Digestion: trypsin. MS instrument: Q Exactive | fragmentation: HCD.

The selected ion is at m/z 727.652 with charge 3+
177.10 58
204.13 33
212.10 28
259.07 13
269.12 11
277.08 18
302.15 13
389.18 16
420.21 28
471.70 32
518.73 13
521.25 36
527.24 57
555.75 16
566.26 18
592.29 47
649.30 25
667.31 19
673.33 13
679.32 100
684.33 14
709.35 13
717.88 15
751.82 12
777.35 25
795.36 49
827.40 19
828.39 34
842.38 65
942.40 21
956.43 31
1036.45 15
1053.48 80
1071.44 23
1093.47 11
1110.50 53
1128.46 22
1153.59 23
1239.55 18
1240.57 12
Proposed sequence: [Carbamidomethyl]-FPYTTQM[Oxidation]EGPNYSATSEGK
Confidence: 0.60
Alternative assignments: other (0.40)
Explained peaks: {"a1+": 177.10, "y2+": 204.13, "internal PN": 212.10, "internal M[Oxidation]E-H2O": 259.07, "internal GPN": 269.12, "internal M[Oxidation]E": 277.08, "b2+": 302.15, "y4+": 420.21, "y10-NH3++": 518.73, "y5+": 521.25, "y10++": 527.24, "y11++": 555.75, "b4+": 566.26, "y6+": 592.29, "b5-H2O+": 649.30, "b5+": 667.31, "y7+": 679.32, "b6-H2O+": 777.35, "b6+": 795.36, "y8+": 842.38, "b7+": 942.40, "y9+": 956.43, "y10-NH3+": 1036.45, "y10+": 1053.48, "b8+": 1071.44, "y11-NH3+": 1093.47, "y11+": 1110.50, "b9+": 1128.46, "y12+": 1239.55}